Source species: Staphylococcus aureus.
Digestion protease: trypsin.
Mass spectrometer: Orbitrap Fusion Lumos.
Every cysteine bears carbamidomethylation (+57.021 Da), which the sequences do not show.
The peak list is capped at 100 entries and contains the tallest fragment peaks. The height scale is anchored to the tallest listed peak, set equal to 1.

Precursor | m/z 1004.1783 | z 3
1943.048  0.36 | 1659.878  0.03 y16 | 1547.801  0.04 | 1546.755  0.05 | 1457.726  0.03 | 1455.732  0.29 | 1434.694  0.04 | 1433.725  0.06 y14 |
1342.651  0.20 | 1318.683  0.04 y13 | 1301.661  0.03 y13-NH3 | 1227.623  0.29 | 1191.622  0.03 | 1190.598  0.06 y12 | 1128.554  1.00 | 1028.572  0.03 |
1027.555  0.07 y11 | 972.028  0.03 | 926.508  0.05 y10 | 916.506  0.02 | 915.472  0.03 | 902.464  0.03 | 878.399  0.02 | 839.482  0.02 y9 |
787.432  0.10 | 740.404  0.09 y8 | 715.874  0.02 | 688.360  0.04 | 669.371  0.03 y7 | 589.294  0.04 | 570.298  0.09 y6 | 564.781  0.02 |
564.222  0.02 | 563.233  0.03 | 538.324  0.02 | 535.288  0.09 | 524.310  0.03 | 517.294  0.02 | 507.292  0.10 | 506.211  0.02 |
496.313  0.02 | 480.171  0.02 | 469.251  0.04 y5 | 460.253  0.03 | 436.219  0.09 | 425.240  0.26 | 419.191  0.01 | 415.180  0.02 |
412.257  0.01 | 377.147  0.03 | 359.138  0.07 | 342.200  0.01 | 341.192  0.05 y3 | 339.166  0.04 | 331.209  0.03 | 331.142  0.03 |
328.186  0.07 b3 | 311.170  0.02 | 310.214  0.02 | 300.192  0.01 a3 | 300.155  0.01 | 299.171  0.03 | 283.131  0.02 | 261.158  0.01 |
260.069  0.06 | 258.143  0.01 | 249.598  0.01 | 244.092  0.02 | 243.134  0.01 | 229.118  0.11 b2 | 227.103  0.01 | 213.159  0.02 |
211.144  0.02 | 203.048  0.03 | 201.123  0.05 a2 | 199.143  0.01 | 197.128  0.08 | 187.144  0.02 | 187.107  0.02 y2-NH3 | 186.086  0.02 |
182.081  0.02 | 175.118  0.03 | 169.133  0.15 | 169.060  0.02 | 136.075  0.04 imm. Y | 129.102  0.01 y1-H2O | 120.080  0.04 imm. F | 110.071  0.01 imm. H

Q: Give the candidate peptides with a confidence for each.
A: LDVVSYNDFLGQIIDQYTSVAVTGAHGK
Match confidence: 99%
Other candidates: none
Further peaks fit a co-eluting peptide: QNLPVLDVPEDVVEEGVR/2 at m/z 1004.02, with y1 at 175.118 | y3 at 331.209 | y4 at 460.253 | y5 at 589.294 | y6 at 688.360 | y7 at 787.432 | y8 at 902.464 | y10 at 1128.554 | y11 at 1227.623 | y12 at 1342.651 | y13 at 1455.732 | b14 at 1547.801